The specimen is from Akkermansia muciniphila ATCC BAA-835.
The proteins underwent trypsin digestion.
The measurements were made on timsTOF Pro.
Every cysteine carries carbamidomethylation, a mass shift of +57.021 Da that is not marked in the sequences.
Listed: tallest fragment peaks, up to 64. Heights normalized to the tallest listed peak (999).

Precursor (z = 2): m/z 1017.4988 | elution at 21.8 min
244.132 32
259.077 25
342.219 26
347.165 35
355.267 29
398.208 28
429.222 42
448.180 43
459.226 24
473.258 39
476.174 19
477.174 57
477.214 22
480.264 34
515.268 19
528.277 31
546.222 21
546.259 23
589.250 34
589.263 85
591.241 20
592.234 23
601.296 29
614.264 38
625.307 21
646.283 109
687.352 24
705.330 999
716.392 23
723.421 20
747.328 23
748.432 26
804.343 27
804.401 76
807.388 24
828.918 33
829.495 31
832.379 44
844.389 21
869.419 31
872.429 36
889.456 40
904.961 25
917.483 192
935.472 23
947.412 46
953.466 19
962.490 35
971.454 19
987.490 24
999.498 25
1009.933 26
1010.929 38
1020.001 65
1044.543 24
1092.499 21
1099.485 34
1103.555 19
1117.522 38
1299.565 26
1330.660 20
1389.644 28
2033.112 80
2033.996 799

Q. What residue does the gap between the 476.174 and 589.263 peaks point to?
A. Here the gap is 113.089, a match for leucine or isoleucine (L/I) with its residue mass of 113.084.

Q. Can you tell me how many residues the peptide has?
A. 21 residues.

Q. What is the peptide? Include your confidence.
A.
1. GAEAM(ox)IGSVDGILVPGGFGDR 99%

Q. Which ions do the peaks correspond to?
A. 347.165 = y3 +GDR | 705.330 = y7 | 804.401 = y8 +V | 917.483 = y9 +L | 953.466 = y19 2+ | 476.174 = b5 | 589.263 = b6 +I | 646.283 = b7 +G | 832.379 = b9 +SV | 947.412 = b10 +D | 1117.522 = b12 +GI | 477.214 = y4-NH3 | 591.241 = y6-NH3 | 2033.996 = precursor

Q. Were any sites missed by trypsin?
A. The peptide contains none.

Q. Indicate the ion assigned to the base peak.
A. The ion at m/z 705.330 is y7, corresponding to the last 7 residues (PGGFGDR), charge 1+.

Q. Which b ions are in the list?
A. b5, b6, b7, b9, b10 and b12.

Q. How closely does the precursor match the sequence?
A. Expected m/z 1017.5017; deviation -2.8 ppm.